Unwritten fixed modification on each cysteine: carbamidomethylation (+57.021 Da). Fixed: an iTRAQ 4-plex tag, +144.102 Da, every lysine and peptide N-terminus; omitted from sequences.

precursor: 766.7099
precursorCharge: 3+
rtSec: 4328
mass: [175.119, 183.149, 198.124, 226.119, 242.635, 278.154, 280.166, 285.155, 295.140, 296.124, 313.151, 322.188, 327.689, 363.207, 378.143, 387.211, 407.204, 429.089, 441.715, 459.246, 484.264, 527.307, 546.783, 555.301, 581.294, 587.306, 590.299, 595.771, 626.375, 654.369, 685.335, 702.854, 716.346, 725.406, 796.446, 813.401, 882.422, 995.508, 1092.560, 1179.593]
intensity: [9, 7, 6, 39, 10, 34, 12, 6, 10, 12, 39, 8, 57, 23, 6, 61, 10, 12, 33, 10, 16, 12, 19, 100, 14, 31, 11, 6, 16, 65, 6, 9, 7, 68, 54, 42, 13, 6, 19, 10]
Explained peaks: y1 = 175.119, y2 = 322.188, y3 = 459.246, y5 = 587.306, y6 = 716.346, y7 = 813.401, y7(2+) = 407.204, y10(2+) = 595.771, b3 = 387.211, b4 = 484.264, b5 = 555.301, b6 = 654.369, b7 = 725.406, b8 = 796.446, y8-H3PO4 = 882.422, y8-H3PO4(2+) = 441.715, y9-H3PO4 = 995.508, y10-H3PO4 = 1092.560, y10-H3PO4(2+) = 546.783, y11-H3PO4 = 1179.593, y11-H3PO4(2+) = 590.299, y13-H3PO4(2+) = 702.854, a5 = 527.307, a6 = 626.375, internal-PQ-CO = 198.124, internal-PQ = 226.119, internal-PQS-H2O = 295.140, internal-PQS = 313.151, internal-PLS[Phospho] = 378.143
Match: AGNPAVAAPQSPLS[Phospho]PEGAHFR (99%)
Modifications: phosphorylation on S14 | Theoretical neutral mass: 2297.1076 Da | Precursor mass error: +0.1 ppm

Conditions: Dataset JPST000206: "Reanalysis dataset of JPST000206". The material is from Homo sapiens. Experimental condition: strain: HCT116; material: cells; extract: IMAC phosphopeptide enrichment; itraq mix: metastatic clone (116, 117) and non-metastatic parent clone (114, 115). The protease here was trypsin. The mass spectrometer was LTQ Orbitrap Velos.